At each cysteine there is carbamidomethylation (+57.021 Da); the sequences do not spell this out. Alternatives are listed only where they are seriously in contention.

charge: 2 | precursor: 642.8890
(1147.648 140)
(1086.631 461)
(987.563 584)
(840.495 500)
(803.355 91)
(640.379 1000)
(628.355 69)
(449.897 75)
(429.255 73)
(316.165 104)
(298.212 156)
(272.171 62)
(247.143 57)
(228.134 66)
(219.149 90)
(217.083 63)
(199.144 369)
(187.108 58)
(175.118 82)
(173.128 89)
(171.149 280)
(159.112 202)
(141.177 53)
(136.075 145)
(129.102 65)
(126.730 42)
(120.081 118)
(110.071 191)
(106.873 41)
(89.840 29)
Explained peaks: y1 +R at 175.118, y2 +P at 272.171, y6 at 640.379, y8 +SL at 840.495, y9 +F at 987.563, y10 +V at 1086.631, b2 +VV at 199.144, b3 +V at 298.212, a2 at 171.149, int. VF-CO at 219.149, int. VF at 247.143, imm. F at 120.081
ID: VVVFSLPATVPR - 99%
Monoisotopic mass: 1283.7602 Da
Precursor error: +2.6 ppm
Share of listed intensity explained: 70%
Bond coverage: 6 of 11
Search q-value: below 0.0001
Organism: Toxoplasma gondii
Measured neutral mass: 1283.763 Da
Stretches of unproven order: S5-L6, P7-V10

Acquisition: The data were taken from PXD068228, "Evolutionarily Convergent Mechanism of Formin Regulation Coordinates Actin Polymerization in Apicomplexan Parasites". The sample analysed here came from Toxoplasma gondii ME49. The sample: strain: ME49; extract: in-gel tryptic digest. Cleaved with trypsin. Data were collected on Orbitrap Eclipse.